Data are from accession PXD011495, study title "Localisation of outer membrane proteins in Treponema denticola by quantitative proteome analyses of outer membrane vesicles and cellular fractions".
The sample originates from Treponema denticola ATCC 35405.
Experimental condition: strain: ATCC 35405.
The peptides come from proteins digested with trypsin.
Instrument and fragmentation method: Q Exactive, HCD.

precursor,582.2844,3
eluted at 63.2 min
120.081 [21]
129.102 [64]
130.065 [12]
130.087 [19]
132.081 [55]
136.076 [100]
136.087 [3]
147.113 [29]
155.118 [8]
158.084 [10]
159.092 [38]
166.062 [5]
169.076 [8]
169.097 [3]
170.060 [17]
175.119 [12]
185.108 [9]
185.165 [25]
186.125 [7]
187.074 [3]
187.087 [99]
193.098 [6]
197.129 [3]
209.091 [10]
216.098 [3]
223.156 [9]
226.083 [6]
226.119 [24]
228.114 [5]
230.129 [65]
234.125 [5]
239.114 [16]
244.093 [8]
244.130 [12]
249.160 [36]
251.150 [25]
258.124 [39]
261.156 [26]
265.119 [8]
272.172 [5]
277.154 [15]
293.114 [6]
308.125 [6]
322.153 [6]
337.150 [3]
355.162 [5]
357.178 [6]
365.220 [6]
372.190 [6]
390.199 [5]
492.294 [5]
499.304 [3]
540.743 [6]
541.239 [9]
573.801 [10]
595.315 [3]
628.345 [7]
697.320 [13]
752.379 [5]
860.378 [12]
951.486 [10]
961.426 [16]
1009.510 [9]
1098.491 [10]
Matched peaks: y1-H2O 129.102; y1-NH3 130.087; imm(Y) 136.076; y1 147.113; imm(W) 159.092; y3-NH3 2+ 187.087; int(EN-CO) 216.098; int(LH-CO) 223.156; int(EN-H2O) 226.083; a2 230.129; int(HT) 239.114; int(EN) 244.093; y2-NH3 244.130; int(YI-CO) 249.160; int(LH) 251.150; b2 258.124; y2 261.156; int(TY) 265.119; int(YI) 277.154; int(YE) 293.114; int(YSG) 308.125; y3-H2O 372.190; y3 390.199; y9-H2O 2+ 540.743; y9-NH3 2+ 541.239; y6 697.320; y7 860.378; y8 961.426; y9 1098.491
Best hit: AWYILHTYSGYENK - near certain, 98%
Chemical formula: C83H113N19O23
Error: +3.3 ppm
Protein's organism: Treponema denticola
Residues the ladder does not order: A1-W2, Y3-L5, S9-Y11